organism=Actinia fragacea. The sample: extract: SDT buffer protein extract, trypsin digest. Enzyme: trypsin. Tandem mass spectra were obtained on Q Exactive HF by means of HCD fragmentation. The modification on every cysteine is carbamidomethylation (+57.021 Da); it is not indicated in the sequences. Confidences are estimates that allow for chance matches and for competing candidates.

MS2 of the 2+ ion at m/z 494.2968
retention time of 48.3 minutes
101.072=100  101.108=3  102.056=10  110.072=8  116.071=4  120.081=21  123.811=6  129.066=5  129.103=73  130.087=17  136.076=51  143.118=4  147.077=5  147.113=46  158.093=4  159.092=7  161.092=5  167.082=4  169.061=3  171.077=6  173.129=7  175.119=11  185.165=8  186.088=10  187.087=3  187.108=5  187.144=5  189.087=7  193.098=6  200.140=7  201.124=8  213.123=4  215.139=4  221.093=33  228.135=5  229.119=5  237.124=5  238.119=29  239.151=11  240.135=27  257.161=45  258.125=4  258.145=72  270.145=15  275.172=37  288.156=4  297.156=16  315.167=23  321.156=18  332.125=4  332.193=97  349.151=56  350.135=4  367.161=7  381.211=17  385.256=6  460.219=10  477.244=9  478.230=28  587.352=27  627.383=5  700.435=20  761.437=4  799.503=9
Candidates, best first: {"STVIGLLER": "90%"}
Modified residues: none
Precursor mass error: +3.0 ppm
Intensity explained: 10%
Cleavages seen: 4 of 8
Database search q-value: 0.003
From protein: ABC transporter B family member 1-like (LOC116291951, A0A6P8HGS3)
Matched peaks: 175.119 -> y1 +R; 587.352 -> y5; 700.435 -> y6 +I; 799.503 -> y7 +V; 189.087 -> b2 +ST; 288.156 -> b3 +V; 158.093 -> y1-NH3; 171.077 -> b2-H2O; 270.145 -> b3-H2O; 161.092 -> a2; 102.056 -> E immonium